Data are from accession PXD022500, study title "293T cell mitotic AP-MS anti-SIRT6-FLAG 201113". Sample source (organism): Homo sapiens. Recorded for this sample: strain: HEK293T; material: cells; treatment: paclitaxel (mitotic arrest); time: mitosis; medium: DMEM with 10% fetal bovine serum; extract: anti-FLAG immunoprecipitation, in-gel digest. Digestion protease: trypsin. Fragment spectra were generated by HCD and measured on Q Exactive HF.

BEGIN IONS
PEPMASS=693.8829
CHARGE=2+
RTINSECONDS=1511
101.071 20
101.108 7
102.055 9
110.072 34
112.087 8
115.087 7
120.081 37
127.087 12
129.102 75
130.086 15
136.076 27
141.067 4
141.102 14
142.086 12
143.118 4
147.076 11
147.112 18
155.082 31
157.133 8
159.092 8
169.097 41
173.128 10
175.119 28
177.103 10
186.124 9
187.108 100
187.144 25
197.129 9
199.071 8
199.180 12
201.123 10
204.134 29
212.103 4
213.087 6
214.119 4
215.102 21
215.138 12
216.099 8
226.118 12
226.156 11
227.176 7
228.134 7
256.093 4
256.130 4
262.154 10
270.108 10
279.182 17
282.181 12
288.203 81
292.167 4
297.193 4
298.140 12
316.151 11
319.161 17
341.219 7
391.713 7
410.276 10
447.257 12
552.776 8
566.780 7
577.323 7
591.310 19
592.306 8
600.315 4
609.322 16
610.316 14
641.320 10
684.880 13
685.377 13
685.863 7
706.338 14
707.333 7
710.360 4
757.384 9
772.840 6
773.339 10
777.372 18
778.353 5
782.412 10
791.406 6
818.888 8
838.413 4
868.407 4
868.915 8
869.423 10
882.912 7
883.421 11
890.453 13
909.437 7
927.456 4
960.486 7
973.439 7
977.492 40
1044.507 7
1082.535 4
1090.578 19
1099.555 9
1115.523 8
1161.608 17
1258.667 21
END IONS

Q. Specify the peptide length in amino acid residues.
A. The peptide has 13 residues.

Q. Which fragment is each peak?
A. 175.119 [y1], 288.203 [y2], 591.310 [y5], 706.338 [y6], 777.372 [y7], 890.453 [y8], 977.492 [y9], 1090.578 [y10], 1161.608 [y11], 1258.667 [y12], 226.156 [b2], 297.193 [b3], 410.276 [b4], 341.219 [b7(2+)], 1099.555 [b11], 279.182 [b3-H2O], 1082.535 [b11-NH3], 101.108 [a1], 684.880 [precursor-H2O(2+)], 685.377 [precursor-NH3(2+)], 282.181 [PAI internal], 112.087 [immonium R-NH3]

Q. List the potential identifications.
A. KPAISLADSTDLR
Chance of being right: 99%
Other possibilities: none in contention

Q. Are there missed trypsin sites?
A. No, none.